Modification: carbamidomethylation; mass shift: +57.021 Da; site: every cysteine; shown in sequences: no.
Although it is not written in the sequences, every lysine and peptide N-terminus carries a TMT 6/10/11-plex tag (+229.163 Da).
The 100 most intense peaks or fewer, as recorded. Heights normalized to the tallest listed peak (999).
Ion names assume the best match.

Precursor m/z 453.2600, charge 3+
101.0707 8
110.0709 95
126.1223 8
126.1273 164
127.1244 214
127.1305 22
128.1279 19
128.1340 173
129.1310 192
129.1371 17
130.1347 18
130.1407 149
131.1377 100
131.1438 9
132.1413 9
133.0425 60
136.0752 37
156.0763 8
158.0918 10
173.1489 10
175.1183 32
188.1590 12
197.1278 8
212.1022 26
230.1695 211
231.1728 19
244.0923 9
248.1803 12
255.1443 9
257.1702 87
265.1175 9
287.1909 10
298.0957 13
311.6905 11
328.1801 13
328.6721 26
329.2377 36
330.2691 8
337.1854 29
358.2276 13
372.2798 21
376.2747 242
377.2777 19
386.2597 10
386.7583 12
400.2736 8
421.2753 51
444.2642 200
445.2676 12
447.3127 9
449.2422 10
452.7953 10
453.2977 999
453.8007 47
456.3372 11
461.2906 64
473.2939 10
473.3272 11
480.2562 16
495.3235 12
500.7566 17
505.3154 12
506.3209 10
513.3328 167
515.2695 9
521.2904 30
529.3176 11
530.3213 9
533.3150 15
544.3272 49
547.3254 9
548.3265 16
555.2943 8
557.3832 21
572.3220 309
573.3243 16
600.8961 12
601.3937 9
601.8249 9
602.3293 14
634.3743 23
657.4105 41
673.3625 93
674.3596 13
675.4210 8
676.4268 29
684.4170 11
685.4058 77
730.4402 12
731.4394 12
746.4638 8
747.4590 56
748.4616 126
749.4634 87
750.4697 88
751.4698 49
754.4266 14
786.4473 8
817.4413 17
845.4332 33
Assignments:
m/z 376.27: y_1
m/z 513.33: y_2
m/z 257.17: y_2++
m/z 673.36: y_3
m/z 337.19: y_3++
m/z 786.45: y_4
m/z 515.27: y_6++
m/z 329.24: b_1
m/z 444.26: b_2
m/z 572.32: b_3
m/z 685.41: b_4
m/z 845.43: b_5
m/z 495.32: y_2-H2O
m/z 328.67: y_3-NH3++
m/z 449.24: y_5-NH3++
m/z 555.29: b_3-NH3
m/z 544.33: a_3
m/z 657.41: a_4
m/z 817.44: a_5
m/z 244.09: int(DQ)
m/z 298.10: int(CH)
m/z 101.07: immonium Q
m/z 110.07: immonium H
m/z 133.04: immonium C(cam)
m/z 230.17: intact tag
m/z 126.12: tag reporter
m/z 126.13: tag reporter
m/z 127.12: tag reporter
m/z 127.13: tag reporter
m/z 128.13: tag reporter
m/z 128.13: tag reporter
m/z 129.13: tag reporter
m/z 129.14: tag reporter
m/z 130.13: tag reporter
m/z 130.14: tag reporter
m/z 131.14: tag reporter
m/z 131.14: tag reporter
m/z 132.14: tag reporter 13C
m/z 231.17: intact tag 13C
m/z 377.28: y_1 13C
m/z 445.27: b_2 13C
m/z 573.32: b_3 13C
m/z 674.36: y_3 13C
Peptide candidates:
* VDQICHK	0.99
Mods: only the fixed ones
Molecular formula: C53[13C]8H102N14[15N]2O16S
Calculated monoisotopic mass: 1356.7590 Da
Mass error: -0.6 ppm
Share of listed intensity explained: 58%
Bonds covered: 6 of 6
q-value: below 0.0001
Taxon: Felis catus
Precursor neutral mass: 1356.758 Da
Stretches of unproven order: none

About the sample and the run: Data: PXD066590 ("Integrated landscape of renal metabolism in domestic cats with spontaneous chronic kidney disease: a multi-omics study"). The sample was prepared from Felis catus. Experimental condition: material: kidney cortex. Enzymatic digestion was performed using trypsin. The measurements were made on Orbitrap Fusion Lumos.